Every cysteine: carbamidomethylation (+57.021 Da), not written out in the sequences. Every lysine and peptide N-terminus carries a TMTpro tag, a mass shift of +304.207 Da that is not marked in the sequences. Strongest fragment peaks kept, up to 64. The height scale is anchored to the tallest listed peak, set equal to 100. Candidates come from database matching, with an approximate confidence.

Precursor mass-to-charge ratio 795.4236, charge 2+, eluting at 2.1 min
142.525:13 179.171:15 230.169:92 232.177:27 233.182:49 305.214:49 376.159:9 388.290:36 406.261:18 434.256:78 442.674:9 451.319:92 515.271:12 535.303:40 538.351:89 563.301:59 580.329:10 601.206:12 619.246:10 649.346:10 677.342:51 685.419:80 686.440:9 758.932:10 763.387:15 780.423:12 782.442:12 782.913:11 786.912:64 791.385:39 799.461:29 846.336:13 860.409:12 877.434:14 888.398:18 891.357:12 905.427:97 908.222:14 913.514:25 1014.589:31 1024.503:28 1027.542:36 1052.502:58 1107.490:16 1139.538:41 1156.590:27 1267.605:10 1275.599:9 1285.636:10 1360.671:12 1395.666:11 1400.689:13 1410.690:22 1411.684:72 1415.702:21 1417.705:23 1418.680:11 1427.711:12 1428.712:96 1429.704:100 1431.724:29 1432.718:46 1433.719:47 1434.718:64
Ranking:
- EENNNFSK 99%
PTMs: only the fixed ones
Elemental formula: C56[13C]14H110N14[15N]4O23
Matched intensity: 48%
Backbone bonds with an ion: 7 of 7
Precursor neutral mass: 1588.833 Da
Termini: one end was not made by the enzyme
Order not shown by the fragments: none
Matched peaks:
142.525 13 none
179.171 15 none
230.169 92 none
232.177 27 none
233.182 49 none
305.214 49 whole tag
376.159 9 int NNF
388.290 36 none
406.261 18 a1
434.256 78 b1
442.674 9 none
451.319 92 y1
515.271 12 none
535.303 40 a2
538.351 89 y2
563.301 59 b2
580.329 10 none
601.206 12 none
619.246 10 none
649.346 10 a3
677.342 51 b3
685.419 80 y3
686.440 9 none
758.932 10 none
763.387 15 a4
780.423 12 none
782.442 12 y4-NH3
782.913 11 none
786.912 64 parent-NH3++
791.385 39 b4
799.461 29 y4
846.336 13 none
860.409 12 none
877.434 14 a5
888.398 18 b5-NH3
891.357 12 none
905.427 97 b5
908.222 14 none
913.514 25 none
1014.589 31 none
1024.503 28 a6
1027.542 36 y6
1052.502 58 b6
1107.490 16 none
1139.538 41 none
1156.590 27 y7
1267.605 10 none
1275.599 9 none
1285.636 10 none
1360.671 12 none
1395.666 11 none
1400.689 13 none
1410.690 22 none
1411.684 72 none
1415.702 21 none
1417.705 23 none
1418.680 11 none
1427.711 12 none
1428.712 96 none
1429.704 100 none
1431.724 29 none
1432.718 46 none
1433.719 47 none
1434.718 64 none

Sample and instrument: Origin (species): Homo sapiens. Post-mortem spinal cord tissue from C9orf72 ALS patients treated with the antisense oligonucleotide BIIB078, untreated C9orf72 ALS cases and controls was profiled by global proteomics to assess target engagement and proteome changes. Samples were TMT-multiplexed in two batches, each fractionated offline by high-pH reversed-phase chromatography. Experimental condition: run type: fraction series; material: spinal cord tissue; extract: high-pH reversed-phase peptide fraction; fraction: 58. The proteins had been digested by trypsin. How were the spectra acquired? On Orbitrap Astral, using HCD.